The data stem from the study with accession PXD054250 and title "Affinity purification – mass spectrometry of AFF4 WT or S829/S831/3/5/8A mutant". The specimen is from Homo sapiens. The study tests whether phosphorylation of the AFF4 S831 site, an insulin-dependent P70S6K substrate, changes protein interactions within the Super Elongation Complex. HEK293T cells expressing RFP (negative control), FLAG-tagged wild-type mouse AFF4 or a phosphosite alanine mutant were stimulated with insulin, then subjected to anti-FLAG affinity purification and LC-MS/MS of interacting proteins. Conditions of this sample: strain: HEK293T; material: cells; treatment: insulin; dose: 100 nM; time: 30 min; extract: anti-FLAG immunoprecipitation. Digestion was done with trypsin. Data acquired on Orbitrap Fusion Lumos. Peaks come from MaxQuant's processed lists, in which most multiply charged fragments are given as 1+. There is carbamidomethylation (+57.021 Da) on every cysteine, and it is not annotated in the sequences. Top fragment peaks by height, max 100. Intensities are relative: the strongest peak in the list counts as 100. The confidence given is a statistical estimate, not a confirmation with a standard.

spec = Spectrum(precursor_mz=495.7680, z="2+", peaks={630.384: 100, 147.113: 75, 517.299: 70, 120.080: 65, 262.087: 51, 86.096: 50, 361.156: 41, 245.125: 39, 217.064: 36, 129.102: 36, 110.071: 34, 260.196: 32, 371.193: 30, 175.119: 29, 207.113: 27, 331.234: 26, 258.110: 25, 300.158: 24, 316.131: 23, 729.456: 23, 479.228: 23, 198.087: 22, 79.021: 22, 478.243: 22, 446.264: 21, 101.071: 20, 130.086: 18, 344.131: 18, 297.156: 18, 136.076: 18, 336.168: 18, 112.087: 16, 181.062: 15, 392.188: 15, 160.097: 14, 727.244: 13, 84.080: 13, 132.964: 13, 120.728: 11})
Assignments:
imm. K-NH3: 84.080
imm. L/I: 86.096
y1-H2O: 129.102
y1-NH3: 130.086
y1: 147.113
b2-CH4SO: 198.087
int(ADA): 258.110
y2: 260.196
b2: 262.087
b3-CH4SO: 297.156
int(LAD): 300.158
y3: 331.234
b3-NH3: 344.131
b3: 361.156
int(LADA): 371.193
y4: 446.264
y5: 517.299
y6: 630.384
y7: 729.456
ID: M(ox)NVLADALK 0.99
Modifications: oxidation on M1; Elemental formula: C42H75N11O14S; Theoretical neutral mass: 989.5216 Da; Error: -0.1 ppm; Bond coverage: 7 of 8; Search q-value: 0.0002; Taxon: Homo sapiens; Neutral mass: 989.521 Da; Order not shown by the fragments: M1-N2